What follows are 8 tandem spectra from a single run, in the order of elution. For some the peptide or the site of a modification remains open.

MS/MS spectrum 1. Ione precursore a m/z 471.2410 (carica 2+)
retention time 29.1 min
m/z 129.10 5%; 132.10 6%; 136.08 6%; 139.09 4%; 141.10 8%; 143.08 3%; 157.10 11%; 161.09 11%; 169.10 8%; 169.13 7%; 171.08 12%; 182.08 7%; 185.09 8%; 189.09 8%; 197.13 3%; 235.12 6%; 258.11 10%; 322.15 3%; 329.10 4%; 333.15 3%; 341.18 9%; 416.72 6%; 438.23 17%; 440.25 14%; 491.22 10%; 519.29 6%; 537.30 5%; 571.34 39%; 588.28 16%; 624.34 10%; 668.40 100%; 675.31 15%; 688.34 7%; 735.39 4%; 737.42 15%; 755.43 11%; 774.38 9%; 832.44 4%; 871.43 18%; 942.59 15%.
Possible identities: none found

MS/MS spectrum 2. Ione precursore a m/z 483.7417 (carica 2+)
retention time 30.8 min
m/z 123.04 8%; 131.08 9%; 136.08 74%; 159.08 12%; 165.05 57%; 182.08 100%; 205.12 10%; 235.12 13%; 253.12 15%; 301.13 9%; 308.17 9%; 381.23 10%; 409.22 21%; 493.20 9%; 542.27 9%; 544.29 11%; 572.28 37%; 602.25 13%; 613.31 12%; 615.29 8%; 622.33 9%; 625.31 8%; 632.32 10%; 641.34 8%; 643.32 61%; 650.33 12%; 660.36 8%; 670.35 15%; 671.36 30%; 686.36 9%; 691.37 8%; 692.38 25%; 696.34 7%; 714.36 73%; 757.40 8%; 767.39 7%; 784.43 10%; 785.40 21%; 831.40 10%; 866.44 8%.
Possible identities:
1. TAVHYAAAY | 0.95
Theoretical neutral mass: 965.4607 Da
Mass error: +8.4 ppm
Bond coverage: 5 of 8
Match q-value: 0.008
Identified fragments:
136.08	Y immonium
182.08	y1
253.12	y2
301.13	internal HY
381.23	a4
409.22	b4
544.29	a5
572.28	b5
625.31	b6-H2O
643.32	b6
696.34	b7-H2O
714.36	b7
757.40	a8
767.39	b8-H2O
785.40	b8

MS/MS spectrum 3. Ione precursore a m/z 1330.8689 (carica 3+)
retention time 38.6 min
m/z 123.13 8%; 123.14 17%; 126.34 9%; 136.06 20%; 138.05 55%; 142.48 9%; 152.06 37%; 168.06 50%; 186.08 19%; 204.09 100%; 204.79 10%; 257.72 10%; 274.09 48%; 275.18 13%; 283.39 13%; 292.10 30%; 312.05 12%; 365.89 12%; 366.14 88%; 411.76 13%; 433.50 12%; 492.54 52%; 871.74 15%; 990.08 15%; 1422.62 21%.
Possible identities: no confident match

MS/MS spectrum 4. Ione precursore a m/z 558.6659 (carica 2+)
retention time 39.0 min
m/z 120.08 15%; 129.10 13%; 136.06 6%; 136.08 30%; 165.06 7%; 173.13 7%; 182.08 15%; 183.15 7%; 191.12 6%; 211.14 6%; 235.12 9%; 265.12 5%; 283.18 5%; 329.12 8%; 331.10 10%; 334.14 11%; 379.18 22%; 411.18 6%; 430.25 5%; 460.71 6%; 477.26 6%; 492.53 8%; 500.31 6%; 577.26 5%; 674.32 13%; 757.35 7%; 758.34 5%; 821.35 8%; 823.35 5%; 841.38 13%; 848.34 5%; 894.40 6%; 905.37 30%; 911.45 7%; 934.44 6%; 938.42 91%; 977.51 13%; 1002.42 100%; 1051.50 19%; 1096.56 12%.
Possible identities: unassigned

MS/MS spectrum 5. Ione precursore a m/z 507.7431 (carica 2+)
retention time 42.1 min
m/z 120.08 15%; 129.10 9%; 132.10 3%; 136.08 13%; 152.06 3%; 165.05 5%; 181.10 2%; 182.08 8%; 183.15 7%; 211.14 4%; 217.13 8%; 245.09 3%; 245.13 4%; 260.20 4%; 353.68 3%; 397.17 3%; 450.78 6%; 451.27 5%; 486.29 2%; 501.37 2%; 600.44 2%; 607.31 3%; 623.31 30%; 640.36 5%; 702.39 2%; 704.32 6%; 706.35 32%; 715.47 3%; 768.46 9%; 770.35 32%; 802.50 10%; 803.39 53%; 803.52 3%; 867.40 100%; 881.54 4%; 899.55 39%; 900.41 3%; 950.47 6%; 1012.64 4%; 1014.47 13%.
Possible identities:
1. FPM(+15.99)GDRLY | 0.98
Theoretical neutral mass: 1013.4641 Da
Mass error: +7.5 ppm
Bond coverage: 4 of 7
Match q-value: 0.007
Identified fragments:
136.08	Y immonium
182.08	y1
217.13	a2
245.09	internal PM(+15.99)
245.13	b2
623.31	y5
706.35	y6-CH4SO
770.35	y6
867.40	y7
1014.47	precursor
Probable second peptide in the scan: LPSDVKLKL (2+, m/z 506.83): y1 132.10, b2 211.14, y2 260.20, y4 501.37, y5 600.44, y6 715.47, y7 802.50, y8 899.55

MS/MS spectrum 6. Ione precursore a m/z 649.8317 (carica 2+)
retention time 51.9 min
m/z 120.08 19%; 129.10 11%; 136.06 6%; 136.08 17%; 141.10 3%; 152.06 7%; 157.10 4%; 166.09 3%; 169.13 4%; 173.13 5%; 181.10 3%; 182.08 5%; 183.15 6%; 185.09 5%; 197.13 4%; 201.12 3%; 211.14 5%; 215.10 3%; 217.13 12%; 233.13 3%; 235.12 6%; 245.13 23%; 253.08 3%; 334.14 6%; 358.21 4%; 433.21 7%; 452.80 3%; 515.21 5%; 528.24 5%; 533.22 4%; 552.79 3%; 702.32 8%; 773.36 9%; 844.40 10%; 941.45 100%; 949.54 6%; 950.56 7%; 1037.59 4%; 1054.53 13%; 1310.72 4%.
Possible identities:
1. FPLPAAGGSRYY | 0.98
Theoretical neutral mass: 1297.6455 Da
Mass error: +2.6 ppm
Bond coverage: 6 of 11
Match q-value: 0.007
Identified fragments:
136.08	Y immonium
182.08	y1
183.15	internal PL-CO
211.14	internal PL
217.13	a2
245.13	b2
358.21	b3
702.32	y6
773.36	y7
844.40	y8
941.45	y9
1054.53	y10

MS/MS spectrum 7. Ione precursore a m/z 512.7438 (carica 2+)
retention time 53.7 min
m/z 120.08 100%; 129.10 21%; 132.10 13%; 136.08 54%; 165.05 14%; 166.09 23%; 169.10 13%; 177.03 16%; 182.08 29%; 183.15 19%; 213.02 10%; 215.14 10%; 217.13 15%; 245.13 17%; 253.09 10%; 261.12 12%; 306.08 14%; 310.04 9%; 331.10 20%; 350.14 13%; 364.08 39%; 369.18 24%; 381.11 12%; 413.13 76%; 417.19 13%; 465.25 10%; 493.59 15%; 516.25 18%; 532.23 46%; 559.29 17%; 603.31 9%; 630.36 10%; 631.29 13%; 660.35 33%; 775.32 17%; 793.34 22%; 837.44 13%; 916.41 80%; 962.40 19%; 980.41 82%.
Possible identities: no peptide assigned

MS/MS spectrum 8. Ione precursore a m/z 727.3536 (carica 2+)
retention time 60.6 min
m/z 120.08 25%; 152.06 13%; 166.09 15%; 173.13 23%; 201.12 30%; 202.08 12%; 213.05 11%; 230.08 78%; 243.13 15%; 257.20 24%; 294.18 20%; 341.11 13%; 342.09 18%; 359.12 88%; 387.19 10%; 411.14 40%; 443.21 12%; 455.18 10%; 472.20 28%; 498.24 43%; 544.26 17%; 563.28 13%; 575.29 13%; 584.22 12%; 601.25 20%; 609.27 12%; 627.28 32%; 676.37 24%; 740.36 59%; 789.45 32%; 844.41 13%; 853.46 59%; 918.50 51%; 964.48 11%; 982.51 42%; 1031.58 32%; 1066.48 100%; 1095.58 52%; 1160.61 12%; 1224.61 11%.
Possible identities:
1. NDELEIIEGM(+15.99)KF | 0.99
Theoretical neutral mass: 1452.6806 Da
Mass error: +8.2 ppm
Bond coverage: 9 of 11
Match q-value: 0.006
Identified fragments:
120.08	F immonium
166.09	y1
202.08	a2
213.05	b2-NH3
230.08	b2
243.13	internal EL
294.18	y2
341.11	b3-H2O
342.09	b3-NH3
359.12	b3
455.18	b4-NH3
472.20	b4
498.24	y4
563.28	y5-CH4SO
584.22	b5-NH3
601.25	b5
609.27	y5-H2O
627.28	y5
676.37	y6-CH4SO
740.36	y6
789.45	y7-CH4SO
853.46	y7
918.50	y8-CH4SO
964.48	y8-H2O
982.51	y8
1031.58	y9-CH4SO
1095.58	y9
1224.61	y10

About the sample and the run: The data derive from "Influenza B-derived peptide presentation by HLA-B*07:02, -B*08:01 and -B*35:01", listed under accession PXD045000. Sampled organism(s): Homo sapiens. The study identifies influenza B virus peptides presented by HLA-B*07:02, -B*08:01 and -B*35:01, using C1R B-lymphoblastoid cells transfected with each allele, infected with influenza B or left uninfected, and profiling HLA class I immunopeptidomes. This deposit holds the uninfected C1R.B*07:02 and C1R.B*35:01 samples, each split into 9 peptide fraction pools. Sample conditions: strain: C1R.B*35:01; material: B-lymphoblastoid cells; genotype: transfected with HLA-B*35:01; treatment: uninfected; extract: HLA class I peptides immunopurified with W6/32 antibody; fraction: pool 1. Sample preparation did not include digestion with a protease. MS used: Q Exactive.